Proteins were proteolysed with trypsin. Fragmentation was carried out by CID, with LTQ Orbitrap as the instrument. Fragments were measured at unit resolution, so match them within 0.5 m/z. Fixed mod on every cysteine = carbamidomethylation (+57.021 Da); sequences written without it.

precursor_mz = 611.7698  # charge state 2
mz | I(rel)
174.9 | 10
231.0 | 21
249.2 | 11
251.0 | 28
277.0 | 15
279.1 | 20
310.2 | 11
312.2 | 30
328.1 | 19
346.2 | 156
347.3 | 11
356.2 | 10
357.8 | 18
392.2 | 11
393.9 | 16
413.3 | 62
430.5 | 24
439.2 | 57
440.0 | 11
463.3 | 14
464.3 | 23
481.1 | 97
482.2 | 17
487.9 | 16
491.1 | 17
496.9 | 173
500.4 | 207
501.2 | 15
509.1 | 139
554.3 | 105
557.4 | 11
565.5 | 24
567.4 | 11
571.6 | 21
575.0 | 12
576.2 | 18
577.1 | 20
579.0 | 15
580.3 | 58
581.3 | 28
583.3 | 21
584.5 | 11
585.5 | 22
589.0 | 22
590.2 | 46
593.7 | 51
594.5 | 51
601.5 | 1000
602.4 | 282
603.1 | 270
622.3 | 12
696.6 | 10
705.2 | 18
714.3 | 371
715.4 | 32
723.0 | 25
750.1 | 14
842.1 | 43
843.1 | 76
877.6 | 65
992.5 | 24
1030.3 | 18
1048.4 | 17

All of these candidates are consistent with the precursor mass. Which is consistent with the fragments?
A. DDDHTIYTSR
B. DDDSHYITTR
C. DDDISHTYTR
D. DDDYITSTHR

Answer: D
The matched b and y ions number 12 for A, 9 for B, 10 for C and 18 for D.

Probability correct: 0.99
Fragment annotation: {"231.0": "b2", "312.2": "y2", "346.2": "b3", "413.3": "y3", "439.2": "y7++", "481.1": "a4", "496.9": "y8++", "500.4": "y4", "501.2": "y4 M+1", "509.1": "b4", "554.3": "y9++", "583.3": "y5-H2O", "601.5": "y5", "602.4": "y5 M+1", "603.1": "precursor-H2O++", "714.3": "y6", "715.4": "y6 M+1", "877.6": "y7", "992.5": "y8"}